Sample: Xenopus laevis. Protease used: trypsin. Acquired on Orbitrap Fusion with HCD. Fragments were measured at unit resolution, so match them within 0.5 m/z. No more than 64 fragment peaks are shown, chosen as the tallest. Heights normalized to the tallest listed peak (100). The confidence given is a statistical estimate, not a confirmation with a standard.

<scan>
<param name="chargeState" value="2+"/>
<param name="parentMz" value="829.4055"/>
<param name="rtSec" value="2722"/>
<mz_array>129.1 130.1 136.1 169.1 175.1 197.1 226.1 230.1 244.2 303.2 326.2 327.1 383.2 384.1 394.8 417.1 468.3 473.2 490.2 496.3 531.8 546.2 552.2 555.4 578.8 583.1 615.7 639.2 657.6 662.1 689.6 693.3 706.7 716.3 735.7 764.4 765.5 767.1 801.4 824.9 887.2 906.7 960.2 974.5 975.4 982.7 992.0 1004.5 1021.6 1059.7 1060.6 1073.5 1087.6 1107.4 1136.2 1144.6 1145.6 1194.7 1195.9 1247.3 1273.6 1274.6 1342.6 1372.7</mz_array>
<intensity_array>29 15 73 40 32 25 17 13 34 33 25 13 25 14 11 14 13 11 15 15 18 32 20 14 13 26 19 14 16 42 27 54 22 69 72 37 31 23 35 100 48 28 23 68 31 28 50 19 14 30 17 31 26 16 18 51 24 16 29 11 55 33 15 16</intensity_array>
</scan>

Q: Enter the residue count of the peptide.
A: Its length is 16 residues.

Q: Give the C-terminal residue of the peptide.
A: Arginine, R.

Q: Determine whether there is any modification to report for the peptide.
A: The answer is no.

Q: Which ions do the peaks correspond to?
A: 175.1 (y(1) +R); 417.1 (y(3) +LE); 716.3 (y(6) +PSD); 887.2 (y(8) +GN); 974.5 (y(9) +S); 1087.6 (y(10) +L); 1144.6 (y(11) +G); 1273.6 (y(12) +E); 1372.7 (y(13) +V); 735.7 (y(14)++ +P); 496.3 (b(5)-H2O); 975.4 (y(9) M+1); 1145.6 (y(11) M+1); 1274.6 (y(12) M+1)

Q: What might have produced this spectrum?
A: {"TSPVEGLSGNPSDLER": "99%"}

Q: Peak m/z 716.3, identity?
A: It is y(6) at m/z 716.3: the last 6 residues (PSDLER), charge 1+.

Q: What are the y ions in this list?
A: y1, y3, y6, y8, y9, y10, y11, y12, y13 and y14.